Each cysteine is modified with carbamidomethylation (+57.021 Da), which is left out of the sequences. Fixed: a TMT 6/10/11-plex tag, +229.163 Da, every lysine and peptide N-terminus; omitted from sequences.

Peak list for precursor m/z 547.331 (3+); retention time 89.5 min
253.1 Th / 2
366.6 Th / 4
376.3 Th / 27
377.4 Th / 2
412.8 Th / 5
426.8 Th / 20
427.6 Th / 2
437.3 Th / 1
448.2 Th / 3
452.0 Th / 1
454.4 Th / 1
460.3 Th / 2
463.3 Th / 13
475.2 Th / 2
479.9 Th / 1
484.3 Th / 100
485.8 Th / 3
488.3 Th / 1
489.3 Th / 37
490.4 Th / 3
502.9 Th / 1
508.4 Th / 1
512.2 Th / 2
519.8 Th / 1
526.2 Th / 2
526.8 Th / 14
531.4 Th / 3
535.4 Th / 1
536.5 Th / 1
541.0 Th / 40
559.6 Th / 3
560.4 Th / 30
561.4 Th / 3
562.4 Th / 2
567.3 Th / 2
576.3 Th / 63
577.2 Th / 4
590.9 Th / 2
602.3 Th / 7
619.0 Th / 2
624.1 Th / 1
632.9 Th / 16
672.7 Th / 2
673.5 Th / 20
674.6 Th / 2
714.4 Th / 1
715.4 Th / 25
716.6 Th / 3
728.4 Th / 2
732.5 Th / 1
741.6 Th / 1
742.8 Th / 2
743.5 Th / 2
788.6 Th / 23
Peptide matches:
1. TEAALHDLALK	99%
Modifications: only the fixed ones; Chemical formula: C68[13C]8H128N16[15N]2O21; Calculated mass: 1638.9711 Da; Backbone bonds with an ion: 9 of 10; Source protein: Narbonolide/10-deoxymethynolide synthase PikA1 (PAPYR_8948, A0ABQ8U9J5)
Peak annotations: {"b7++": 484.3, "b9++": 576.3, "b8++": 541.0, "y2": 489.3, "y3": 560.4, "y1": 376.3, "b5": 715.4, "y5": 788.6, "y4": 673.5, "b6++": 426.8, "b10++": 632.9, "y6++": 463.3, "b4": 602.3, "y3 M+1": 561.4, "y2 M+1": 490.4, "b5 M+1": 716.6, "b3": 531.4, "b2": 460.3, "b9-H2O++": 567.3, "y4 M+1": 674.6, "y1 M+1": 377.4}

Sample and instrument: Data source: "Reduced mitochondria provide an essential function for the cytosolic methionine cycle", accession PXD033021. Species: Paratrimastix pyriformis. Sample details: material: cells; tmt channels: differential centrifugation subcellular fractions (LOPIT). Peptides were produced with trypsin as the protease. Instrument: Orbitrap Fusion, CID. MS2 resolution: low (0.5 m/z tolerance).